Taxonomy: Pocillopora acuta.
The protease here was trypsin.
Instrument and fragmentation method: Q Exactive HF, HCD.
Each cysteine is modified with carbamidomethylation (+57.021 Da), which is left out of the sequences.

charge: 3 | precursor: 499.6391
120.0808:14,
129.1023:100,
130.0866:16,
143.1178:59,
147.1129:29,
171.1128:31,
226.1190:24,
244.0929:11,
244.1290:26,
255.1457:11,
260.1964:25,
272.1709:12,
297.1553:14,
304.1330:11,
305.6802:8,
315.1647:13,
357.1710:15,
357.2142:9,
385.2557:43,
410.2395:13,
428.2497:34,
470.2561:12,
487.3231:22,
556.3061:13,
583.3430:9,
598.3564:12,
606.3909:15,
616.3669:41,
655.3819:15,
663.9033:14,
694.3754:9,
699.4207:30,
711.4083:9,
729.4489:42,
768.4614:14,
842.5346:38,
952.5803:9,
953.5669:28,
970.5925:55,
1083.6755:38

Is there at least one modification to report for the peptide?
No modifications to list.

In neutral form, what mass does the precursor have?
1495.895 Da [(m/z − 1.00728) × 3].

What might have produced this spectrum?
VADKIQLIENLLK
How sure: very high

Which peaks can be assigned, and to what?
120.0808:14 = ?,
129.1023:100 = y1-H2O,
130.0866:16 = y1-NH3,
143.1178:59 = a2,
147.1129:29 = y1,
171.1128:31 = b2,
226.1190:24 = ?,
244.0929:11 = internal EN,
244.1290:26 = internal DK,
255.1457:11 = ?,
260.1964:25 = y2,
272.1709:12 = ?,
297.1553:14 = ?,
304.1330:11 = ?,
305.6802:8 = ?,
315.1647:13 = internal ADK,
357.1710:15 = ?,
357.2142:9 = internal DKI,
385.2557:43 = ?,
410.2395:13 = ?,
428.2497:34 = internal ADKI,
470.2561:12 = ?,
487.3231:22 = y4,
556.3061:13 = ?,
583.3430:9 = ?,
598.3564:12 = y5-H2O,
606.3909:15 = y10(2+),
616.3669:41 = y5,
655.3819:15 = b6,
663.9033:14 = y11(2+),
694.3754:9 = ?,
699.4207:30 = y12(2+),
711.4083:9 = ?,
729.4489:42 = y6,
768.4614:14 = b7,
842.5346:38 = y7,
952.5803:9 = y8-H2O,
953.5669:28 = y8-NH3,
970.5925:55 = y8,
1083.6755:38 = y9